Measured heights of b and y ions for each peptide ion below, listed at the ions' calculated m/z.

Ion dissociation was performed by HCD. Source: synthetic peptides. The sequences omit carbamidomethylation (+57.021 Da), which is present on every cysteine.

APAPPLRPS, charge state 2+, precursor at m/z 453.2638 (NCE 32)
106.0499:1 = y1; 169.0972:41 = b2; 203.1026:2 = y2;
240.1343:9 = b3; 285.1739:13 = y5²⁺; 333.7003:100 = y6²⁺;
337.1870:2 = b4; 359.2037:1 = y3; 417.7452:4 = y8²⁺;
472.2878:3 = y4; 569.3406:57 = y5; 666.3933:79 = y6;
737.4304:44 = y7; 834.4832:4 = y8

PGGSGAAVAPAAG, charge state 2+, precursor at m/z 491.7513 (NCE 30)
147.0764:38 = y2; 155.0815:3 = b2; 212.1030:4 = b3;
218.1135:7 = y3; 315.1663:99 = y4; 356.1565:6 = b5;
386.2034:43 = y5; 427.1936:24 = b6; 485.2718:3 = y6;
498.2307:56 = b7; 597.2991:65 = b8; 668.3362:100 = b9;
765.3890:5 = b10; 836.4261:42 = b11

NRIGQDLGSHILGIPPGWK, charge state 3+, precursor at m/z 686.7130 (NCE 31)
147.1128:16 = y1; 271.1513:3 = b2; 333.1921:7 = y2;
390.2136:4 = y3; 487.2664:13 = y4; 539.7731:100 = b10²⁺;
584.3191:100 = y5; 596.3151:43 = b11²⁺; 631.3562:4 = y12²⁺;
652.8571:16 = b12²⁺; 681.3679:54 = b13²⁺; 684.3423:29 = b6;
697.4032:3 = y6; 737.9099:22 = b14²⁺; 754.4246:29 = y7;
797.4265:4 = b7; 854.4479:10 = b8; 867.5087:46 = y8;
941.4799:29 = b9; 980.5928:13 = y9; 1078.5388:10 = b10;
1474.8125:6 = b14

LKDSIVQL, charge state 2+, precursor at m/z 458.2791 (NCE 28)
132.1019:93 = y1; 242.1863:14 = b2; 260.1605:46 = y2;
328.7025:11 = b6²⁺; 357.2133:17 = b3; 359.2289:10 = y3;
392.7318:10 = b7²⁺; 444.2453:16 = b4; 557.3293:100 = b5;
656.3978:99 = b6; 784.4564:56 = b7; 802.4669:20 = y7

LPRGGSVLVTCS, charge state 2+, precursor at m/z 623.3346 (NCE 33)
106.0499:8 = y1; 211.1441:2 = b2; 266.0805:91 = y2;
334.1979:8 = b7²⁺; 367.1282:49 = y3; 367.2452:5 = b3;
390.7400:16 = b8²⁺; 440.2742:5 = b9²⁺; 466.1966:4 = y4;
490.7980:11 = b10²⁺; 518.2662:2 = y10²⁺; 568.3202:3 = b6;
570.8134:4 = b11²⁺; 667.3886:48 = b7; 780.4727:100 = b8;
879.5411:93 = b9; 980.5887:41 = b10

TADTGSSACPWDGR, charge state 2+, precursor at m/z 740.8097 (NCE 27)
173.0921:30 = b2; 175.1190:2 = y1; 232.1404:27 = y2;
288.1190:31 = b3; 347.1674:11 = y3; 389.1667:15 = b4;
446.1881:8 = b5; 533.2202:9 = b6; 546.7300:4 = y10²⁺;
597.2538:9 = y11²⁺; 630.2994:100 = y5; 654.7673:4 = y12²⁺;
691.2893:8 = b8; 790.3301:53 = y6; 851.3199:9 = b9;
861.3672:40 = y7; 948.3992:51 = y8; 1035.4313:36 = y9;
1092.4528:60 = y10; 1193.5004:26 = y11; 1249.4790:2 = b12;
1308.5273:30 = y12

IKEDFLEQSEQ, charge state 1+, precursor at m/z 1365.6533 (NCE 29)
147.0764:8 = y1; 242.1863:8 = b2; 363.1510:6 = y3;
371.2289:8 = b3; 486.2558:17 = b4; 491.2096:17 = y4;
620.2522:7 = y5; 633.3243:54 = b5; 733.3363:14 = y6;
746.4083:77 = b6; 875.4509:94 = b7; 880.4047:14 = y7;
1003.5095:100 = b8; 1090.5415:50 = b9; 1124.4742:5 = y9;
1219.5841:89 = b10; 1252.5692:12 = y10